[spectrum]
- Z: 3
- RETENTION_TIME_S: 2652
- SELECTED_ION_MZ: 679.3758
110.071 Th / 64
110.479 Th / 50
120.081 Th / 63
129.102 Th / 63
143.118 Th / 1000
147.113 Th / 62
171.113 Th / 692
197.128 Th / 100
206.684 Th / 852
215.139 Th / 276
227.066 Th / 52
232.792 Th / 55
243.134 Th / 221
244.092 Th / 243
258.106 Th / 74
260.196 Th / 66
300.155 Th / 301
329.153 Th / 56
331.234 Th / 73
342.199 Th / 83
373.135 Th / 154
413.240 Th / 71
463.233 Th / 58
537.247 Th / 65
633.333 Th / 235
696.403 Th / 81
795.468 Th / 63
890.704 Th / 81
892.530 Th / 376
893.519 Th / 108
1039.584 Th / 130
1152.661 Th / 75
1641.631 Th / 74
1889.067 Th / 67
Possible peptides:
  AVELVDQELFPVHEVAIK, confident, 99%
Formula: C94H150N22O28; Precursor mass error: +3.2 ppm; Matched intensity: 75%; Backbone bonds with an ion: 11 of 17; Source protein: S-adenosylmethionine synthase (mat, Q8TZW1); Location: 93-110; Residues the ladder does not order: A1-V2, V5-E8, H13-V15
Assignments: 110.071 = imm(H) | 120.081 = imm(F) | 129.102 = y1-H2O | 143.118 = a2 | 147.113 = y1 | 171.113 = b2 | 197.128 = int PV | 215.139 = int EL-CO | 243.134 = int EL | 244.092 = int DQ | 258.106 = int QE | 260.196 = y2 | 300.155 = b3 | 331.234 = y3 | 373.135 = int DQE | 413.240 = b4 | 463.233 = int PVHE | 633.333 = int PVHEVA | 696.403 = y6 | 795.468 = y7 | 892.530 = y8 | 1039.584 = y9 | 1152.661 = y10

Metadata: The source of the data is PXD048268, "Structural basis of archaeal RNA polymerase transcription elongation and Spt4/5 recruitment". The sample comes from Pyrococcus furiosus. Digestion: trypsin. Note that the instrument was Q Exactive HF.